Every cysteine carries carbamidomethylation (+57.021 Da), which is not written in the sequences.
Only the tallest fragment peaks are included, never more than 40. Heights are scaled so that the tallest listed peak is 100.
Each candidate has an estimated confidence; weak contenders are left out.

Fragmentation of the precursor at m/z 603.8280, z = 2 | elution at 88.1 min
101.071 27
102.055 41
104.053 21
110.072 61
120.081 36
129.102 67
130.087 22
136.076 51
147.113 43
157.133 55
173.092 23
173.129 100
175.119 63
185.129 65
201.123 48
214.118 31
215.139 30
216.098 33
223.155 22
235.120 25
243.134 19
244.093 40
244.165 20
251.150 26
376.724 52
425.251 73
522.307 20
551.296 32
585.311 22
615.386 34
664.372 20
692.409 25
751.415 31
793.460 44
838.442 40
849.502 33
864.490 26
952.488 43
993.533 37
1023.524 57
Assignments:
175.12,y1
522.31,y4
692.41,y6
793.46,y7
864.49,y8
993.53,y9
214.12,b2
102.06,imm. E
136.08,imm. Y
Potential peptides:
1. VNEATAVLYAR | 99%
Formula: C53H87N15O17; Calculated mass: 1205.6404 Da; Backbone bonds with an ion: 6 of 10; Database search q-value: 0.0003; Protein's organism: Homo sapiens

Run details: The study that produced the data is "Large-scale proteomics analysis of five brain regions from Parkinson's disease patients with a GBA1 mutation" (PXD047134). The material is from Homo sapiens. Conditions of this sample: material: brain tissue; clinical group: control. Enzymatic digestion was performed using trypsin. Spectra were acquired by HCD fragmentation; the instrument was Q Exactive HF.